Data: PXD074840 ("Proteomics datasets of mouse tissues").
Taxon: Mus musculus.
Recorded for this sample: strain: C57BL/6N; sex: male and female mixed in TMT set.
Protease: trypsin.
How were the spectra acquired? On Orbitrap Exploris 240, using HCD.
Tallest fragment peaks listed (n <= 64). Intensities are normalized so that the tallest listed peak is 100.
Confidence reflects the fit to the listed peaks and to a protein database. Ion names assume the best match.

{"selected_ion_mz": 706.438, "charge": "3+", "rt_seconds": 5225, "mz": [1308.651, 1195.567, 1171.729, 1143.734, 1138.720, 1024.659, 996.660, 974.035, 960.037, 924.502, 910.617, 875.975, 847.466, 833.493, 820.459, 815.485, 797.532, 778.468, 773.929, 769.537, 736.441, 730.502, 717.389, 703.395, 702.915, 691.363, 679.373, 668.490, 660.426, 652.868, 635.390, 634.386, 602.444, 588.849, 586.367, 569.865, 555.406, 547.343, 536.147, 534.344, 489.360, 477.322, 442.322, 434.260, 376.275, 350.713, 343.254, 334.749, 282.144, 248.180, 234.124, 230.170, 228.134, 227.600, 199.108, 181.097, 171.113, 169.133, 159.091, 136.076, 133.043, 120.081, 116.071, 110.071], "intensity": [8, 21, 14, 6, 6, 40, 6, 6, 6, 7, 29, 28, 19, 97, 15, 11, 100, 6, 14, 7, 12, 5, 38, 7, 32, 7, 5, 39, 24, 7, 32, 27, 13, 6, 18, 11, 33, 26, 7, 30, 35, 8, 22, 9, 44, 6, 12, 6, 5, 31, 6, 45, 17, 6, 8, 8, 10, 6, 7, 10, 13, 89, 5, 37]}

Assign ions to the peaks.
y1 376.275 | y2 477.322 | y3 534.344 | y4 635.390 | y5 736.441 | y6 833.493 | b1 343.254 | b2 442.322 | b3 555.406 | b4 668.490 | b5 797.532 | b6 910.617 | b7 1024.659 | b8 1171.729 | y6-H2O 815.485 | a5 769.537 | a7 996.660 | a8 1143.734 | internal-PT-CO 171.113 | internal-PT-H2O 181.097 | internal-PT 199.108 | internal-LN 228.134 | F immonium 120.081 | tag ion 230.170

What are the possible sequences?
[TMT6plex]-LVLLELNFLPTTGTK[TMT6plex]
Confidence: very high, 99%